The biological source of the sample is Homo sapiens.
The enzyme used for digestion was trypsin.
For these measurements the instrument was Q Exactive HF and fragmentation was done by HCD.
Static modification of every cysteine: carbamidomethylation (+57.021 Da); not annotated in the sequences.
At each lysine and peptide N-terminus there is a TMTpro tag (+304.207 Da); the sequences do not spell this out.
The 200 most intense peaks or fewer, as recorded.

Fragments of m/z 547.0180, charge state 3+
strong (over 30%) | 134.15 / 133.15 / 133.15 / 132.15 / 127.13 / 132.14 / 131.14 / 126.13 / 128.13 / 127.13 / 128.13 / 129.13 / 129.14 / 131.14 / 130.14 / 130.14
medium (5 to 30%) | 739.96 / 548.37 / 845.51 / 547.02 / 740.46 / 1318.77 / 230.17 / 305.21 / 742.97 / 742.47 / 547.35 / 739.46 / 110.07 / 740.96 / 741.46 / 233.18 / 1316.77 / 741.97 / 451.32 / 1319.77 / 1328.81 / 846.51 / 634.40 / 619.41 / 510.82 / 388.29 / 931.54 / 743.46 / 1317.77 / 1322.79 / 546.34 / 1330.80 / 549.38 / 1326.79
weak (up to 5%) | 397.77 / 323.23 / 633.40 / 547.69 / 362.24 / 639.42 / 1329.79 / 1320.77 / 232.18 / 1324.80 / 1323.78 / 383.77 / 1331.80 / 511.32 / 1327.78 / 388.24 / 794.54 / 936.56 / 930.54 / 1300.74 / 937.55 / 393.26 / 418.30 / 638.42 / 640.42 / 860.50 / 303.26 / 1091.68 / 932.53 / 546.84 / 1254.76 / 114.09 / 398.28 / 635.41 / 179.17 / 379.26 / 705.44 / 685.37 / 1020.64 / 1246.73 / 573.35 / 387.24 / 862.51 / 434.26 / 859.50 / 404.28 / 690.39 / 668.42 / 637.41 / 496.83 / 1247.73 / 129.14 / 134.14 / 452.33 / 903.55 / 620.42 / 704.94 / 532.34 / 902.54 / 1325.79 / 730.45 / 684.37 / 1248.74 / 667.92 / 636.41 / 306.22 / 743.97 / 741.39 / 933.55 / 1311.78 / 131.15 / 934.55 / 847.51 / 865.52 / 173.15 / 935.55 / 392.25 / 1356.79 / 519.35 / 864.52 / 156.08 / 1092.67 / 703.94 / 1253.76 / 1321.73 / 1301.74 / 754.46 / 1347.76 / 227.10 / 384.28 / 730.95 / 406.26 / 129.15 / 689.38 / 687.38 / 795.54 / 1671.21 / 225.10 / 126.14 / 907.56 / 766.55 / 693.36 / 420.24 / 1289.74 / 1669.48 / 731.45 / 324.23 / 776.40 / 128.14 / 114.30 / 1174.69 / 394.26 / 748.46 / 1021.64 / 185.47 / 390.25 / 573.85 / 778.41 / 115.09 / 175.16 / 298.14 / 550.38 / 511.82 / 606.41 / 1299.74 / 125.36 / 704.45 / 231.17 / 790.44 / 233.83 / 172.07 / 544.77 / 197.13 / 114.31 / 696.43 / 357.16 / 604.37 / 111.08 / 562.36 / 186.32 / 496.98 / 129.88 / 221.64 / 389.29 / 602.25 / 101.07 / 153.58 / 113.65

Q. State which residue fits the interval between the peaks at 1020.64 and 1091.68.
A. For a gap of 71.04, the match is alanine (A), with residue mass 71.04.

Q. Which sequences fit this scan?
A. GKPEAPK
Confidence: 0.98

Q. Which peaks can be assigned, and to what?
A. 126.13: tag reporter | 126.14: tag reporter | 127.13: tag reporter | 127.13: tag reporter | 128.13: tag reporter | 128.13: tag reporter | 128.14: tag reporter | 129.13: tag reporter | 129.14: tag reporter | 129.14: tag reporter | 130.14: tag reporter | 130.14: tag reporter | 131.14: tag reporter | 131.14: tag reporter | 131.15: tag reporter | 132.14: tag reporter | 132.15: tag reporter | 133.15: tag reporter | 133.15: tag reporter | 134.14: tag reporter | 134.15: tag reporter | 305.21: tag ion | 306.22: tag ion+i | 362.24: b_1 | 397.77: b_2(2+) | 398.28: b_2(2+)+i | 451.32: y_1 | 452.33: y_1+i | 510.82: b_4(2+) | 511.32: b_4(2+)+i | 511.82: b_4(2+)+2i | 547.02: prec(3+) | 619.41: y_3 | 620.42: y_3+i | 639.42: y_6(2+) | 730.45: y_4-H2O | 731.45: y_4-H2O+i | 748.46: y_4 | 766.55: a_2 | 794.54: b_2 | 795.54: b_2+i | 845.51: y_5 | 846.51: y_5+i | 847.51: y_5+2i | 1020.64: b_4 | 1021.64: b_4+i | 1091.68: b_5 | 1092.67: b_5+i

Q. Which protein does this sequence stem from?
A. Transmembrane and coiled-coil domains protein 1 (TMCC1, O94876), residues 126 to 132.

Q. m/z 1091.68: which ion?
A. m/z 1091.68 is due to b_5, that is, the first 5 residues (GKPEA), charge 1+.

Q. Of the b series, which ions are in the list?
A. b1, b2, b4 and b5.

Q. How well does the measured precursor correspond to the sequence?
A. The expected m/z is 547.0168, making the error +2.2 ppm.